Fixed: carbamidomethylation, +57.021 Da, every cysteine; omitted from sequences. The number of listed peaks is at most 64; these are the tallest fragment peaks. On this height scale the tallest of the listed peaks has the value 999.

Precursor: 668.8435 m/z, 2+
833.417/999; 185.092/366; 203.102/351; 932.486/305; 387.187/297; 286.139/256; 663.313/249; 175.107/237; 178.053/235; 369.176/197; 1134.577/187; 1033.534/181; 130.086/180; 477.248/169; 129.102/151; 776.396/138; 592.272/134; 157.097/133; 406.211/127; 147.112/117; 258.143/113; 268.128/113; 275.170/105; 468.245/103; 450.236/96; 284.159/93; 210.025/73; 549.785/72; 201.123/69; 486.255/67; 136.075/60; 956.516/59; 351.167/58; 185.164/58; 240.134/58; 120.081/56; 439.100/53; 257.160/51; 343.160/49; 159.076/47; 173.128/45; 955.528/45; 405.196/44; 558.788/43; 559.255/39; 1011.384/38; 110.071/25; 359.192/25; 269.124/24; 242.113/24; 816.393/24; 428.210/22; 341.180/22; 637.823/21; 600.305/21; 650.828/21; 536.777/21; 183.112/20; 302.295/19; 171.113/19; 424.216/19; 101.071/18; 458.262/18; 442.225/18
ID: TTTTVGLADAMQK, probability 99%
Elemental formula: C55H97N15O21S; Calculated monoisotopic mass: 1335.6704 Da; Mass error: +1.5 ppm; Matched intensity: 74%; Bond coverage: 11 of 12; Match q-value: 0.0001; Precursor neutral mass: 1335.672 Da; Residues the ladder does not order: none
Peak assignments:
m/z 101.071: immonium Q
m/z 129.102: y1-18
m/z 130.086: y1-17
m/z 147.112: y1
m/z 157.097: VG internal
m/z 171.113: GL internal
m/z 173.128: TV-28 internal
m/z 175.107: a2
m/z 183.112: TV-18 internal
m/z 185.092: b2-18
m/z 201.123: TV internal
m/z 203.102: b2
m/z 257.160: y2-18
m/z 258.143: y2-17
m/z 275.170: y2
m/z 286.139: b3-18
m/z 359.192: TTVG internal
m/z 387.187: b4-18
m/z 405.196: b4
m/z 406.211: y3
m/z 477.248: y4
m/z 486.255: b5-18
m/z 558.788: y11-18^2
m/z 592.272: y5
m/z 663.313: y6
m/z 776.396: y7
m/z 816.393: y8-17
m/z 833.417: y8
m/z 932.486: y9
m/z 1033.534: y10
m/z 1134.577: y11

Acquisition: Protease for the digest: trypsin.